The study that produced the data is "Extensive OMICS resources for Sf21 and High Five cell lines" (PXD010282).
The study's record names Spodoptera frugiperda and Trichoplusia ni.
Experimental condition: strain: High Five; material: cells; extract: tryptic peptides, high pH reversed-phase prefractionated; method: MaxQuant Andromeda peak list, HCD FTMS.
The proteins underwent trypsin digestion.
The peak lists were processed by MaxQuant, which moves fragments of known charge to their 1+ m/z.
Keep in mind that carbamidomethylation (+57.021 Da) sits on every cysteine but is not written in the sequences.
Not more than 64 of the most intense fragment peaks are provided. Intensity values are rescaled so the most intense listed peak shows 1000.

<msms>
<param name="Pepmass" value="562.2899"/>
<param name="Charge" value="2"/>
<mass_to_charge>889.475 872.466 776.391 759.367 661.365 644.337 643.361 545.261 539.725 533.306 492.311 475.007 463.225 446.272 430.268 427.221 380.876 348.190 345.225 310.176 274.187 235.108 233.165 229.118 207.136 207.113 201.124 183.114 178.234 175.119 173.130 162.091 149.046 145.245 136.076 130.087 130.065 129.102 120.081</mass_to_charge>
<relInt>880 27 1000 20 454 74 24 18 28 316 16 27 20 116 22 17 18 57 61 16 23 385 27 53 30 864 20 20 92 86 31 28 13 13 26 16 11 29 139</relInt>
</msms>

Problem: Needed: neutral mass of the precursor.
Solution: From (m/z − 1.00728) × 2 we get 1122.565 Da.

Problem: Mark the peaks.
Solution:
175.119: y1+ +R
274.187: y2+ +V
345.225: y3+ +A
446.272: y4+ +T
533.306: y5+ +S
661.365: y6+ +Q
776.391: y7+ +D
889.475: y8+ +L
235.108: b2+ +SF
348.190: b3+ +L
644.337: y6-NH3+
759.367: y7-NH3+
207.113: a2+
201.124: LD-CO internal
229.118: LD internal
120.081: immonium F

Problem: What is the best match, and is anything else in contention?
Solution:
1. SFLDQSTAVR: confident

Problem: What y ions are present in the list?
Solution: y1, y2, y3, y4, y5, y6, y7 and y8.

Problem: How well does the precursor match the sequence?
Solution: The deviation from the calculated m/z of 562.2907 is -1.5 ppm.